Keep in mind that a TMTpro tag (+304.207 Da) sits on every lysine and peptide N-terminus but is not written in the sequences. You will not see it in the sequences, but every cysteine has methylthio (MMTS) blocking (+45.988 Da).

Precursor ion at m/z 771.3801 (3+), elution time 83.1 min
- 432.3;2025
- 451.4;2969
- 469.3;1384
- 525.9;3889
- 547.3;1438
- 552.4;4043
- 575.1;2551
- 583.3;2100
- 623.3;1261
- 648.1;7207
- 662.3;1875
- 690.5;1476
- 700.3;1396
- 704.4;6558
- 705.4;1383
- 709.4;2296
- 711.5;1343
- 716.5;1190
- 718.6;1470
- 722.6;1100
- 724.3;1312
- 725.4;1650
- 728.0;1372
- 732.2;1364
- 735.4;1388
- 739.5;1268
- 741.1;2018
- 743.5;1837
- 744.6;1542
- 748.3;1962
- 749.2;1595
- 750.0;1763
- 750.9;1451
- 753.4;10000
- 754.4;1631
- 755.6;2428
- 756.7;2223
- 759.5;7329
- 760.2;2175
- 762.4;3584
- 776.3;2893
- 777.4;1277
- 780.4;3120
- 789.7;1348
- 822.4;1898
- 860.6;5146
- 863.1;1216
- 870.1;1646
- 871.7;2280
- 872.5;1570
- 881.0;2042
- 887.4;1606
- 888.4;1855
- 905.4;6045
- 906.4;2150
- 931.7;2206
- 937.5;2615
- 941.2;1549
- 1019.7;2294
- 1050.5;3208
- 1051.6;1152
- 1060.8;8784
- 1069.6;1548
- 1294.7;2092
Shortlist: {"EFQLDLDEIENDN[Deamidated]GTVR": 0.98}
Mods: deamidation on N13 | Formula: C92[13C]7H155N23[15N]2O38 | Theoretical neutral mass: 2311.1140 Da | Precursor mass error: +1.9 ppm | Matched intensity: 39% | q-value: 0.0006 | Source protein: Cytoskeleton-associated protein 5 (CKAP5, Q14008) | Residues: 1483-1499 | Observed mass: 2311.118 Da | Order not shown by the fragments: E1-Q3, D7-E8, G14-V16
Assignments: y4 = 432.3 | y5 +N[Deamidated] = 547.3 | y6 +D = 662.3 | y7 +N = 776.3 | y8 +E = 905.4 | b3 +EFQ = 709.4 | b4 +L = 822.4 | b5 +D = 937.5 | b6 +L = 1050.5 | b6²⁺ = 525.9 | b8 +DE = 1294.7 | b8²⁺ = 648.1 | b9²⁺ +I = 704.4 | b13²⁺ = 941.2 | b16²⁺ +GTV = 1069.6 | y8-NH3 = 888.4 | b16-H2O²⁺ = 1060.8 | y7 iso1 = 777.4 | y8 iso1 = 906.4 | b6 iso1 = 1051.6

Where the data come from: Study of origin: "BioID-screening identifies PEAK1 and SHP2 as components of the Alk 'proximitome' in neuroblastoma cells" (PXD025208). Taxonomy: Homo sapiens. Streptavidin pull-down of biotinylated proteins, on-bead LysC/trypsin digestion, TMTpro 16-plex labelling, high-pH reversed-phase fractionation into 5 fractions; nanoLC C18 on Orbitrap Fusion Lumos, SPS-MS3 reporter quantitation. Sample conditions: strain: neuroblastoma cell line expressing inducible ALK-BirA*; material: cells; extract: streptavidin pull-down of biotinylated proteins. The digest was prepared with trypsin. Data were collected with CID fragmentation on Orbitrap Fusion Lumos. Fragment masses are of low resolution, good to about 0.5 m/z.